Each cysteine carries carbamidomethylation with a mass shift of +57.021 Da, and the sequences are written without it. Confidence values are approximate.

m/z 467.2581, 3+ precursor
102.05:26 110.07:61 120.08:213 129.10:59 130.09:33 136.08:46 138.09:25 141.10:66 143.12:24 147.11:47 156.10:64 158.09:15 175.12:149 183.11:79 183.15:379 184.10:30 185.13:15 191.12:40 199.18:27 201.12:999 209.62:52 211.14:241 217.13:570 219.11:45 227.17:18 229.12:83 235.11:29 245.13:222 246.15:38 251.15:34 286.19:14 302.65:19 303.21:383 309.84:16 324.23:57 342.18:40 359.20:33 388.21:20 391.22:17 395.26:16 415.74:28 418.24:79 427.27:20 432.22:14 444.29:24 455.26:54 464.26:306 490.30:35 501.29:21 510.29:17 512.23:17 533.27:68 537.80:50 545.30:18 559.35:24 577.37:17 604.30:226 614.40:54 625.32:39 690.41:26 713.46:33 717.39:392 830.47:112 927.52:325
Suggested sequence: DLPFPIIADDKR [very high, 99%]
Modified residues: none | Calculated mass: 1398.7507 Da | Precursor mass error: +1.3 ppm | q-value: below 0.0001 | Source protein: Peroxiredoxin-6 (prdx6, A0A671V7L5) | Protein positions: 95-106 | Observed mass: 1398.752 Da | Order taken from the database: D1-L2
Peak assignments:
m/z 201.12: a2+
m/z 217.13: internal-PF-CO
m/z 717.39: y6+
m/z 303.21: y2+
m/z 183.15: internal-LP-CO
m/z 927.52: y8+
m/z 464.26: y8++
m/z 211.14: internal-LP
m/z 604.30: y5+
m/z 245.13: internal-PF
m/z 120.08: imm(F)
m/z 175.12: y1+
m/z 830.47: y7+
m/z 229.12: b2+
m/z 418.24: y3+
m/z 533.27: y4+
m/z 324.23: internal-PII
m/z 455.26: y8-H2O++
m/z 209.62: y3++
m/z 537.80: y9++
m/z 342.18: internal-PFP
m/z 625.32: internal-PIIADD
m/z 359.20: y6++
m/z 415.74: y7++
m/z 199.18: internal-II-CO
m/z 302.65: y5++
m/z 227.17: internal-II
m/z 391.22: y10+++
m/z 510.29: internal-PIIAD
m/z 395.26: internal-PIIA
m/z 185.13: internal-IA
m/z 158.09: y1-NH3+
m/z 286.19: y2-NH3+

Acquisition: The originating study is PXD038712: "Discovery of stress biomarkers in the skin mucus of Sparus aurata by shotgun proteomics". The sample was obtained from Sparus aurata. The proteins were cleaved with trypsin. Data were collected on Q Exactive.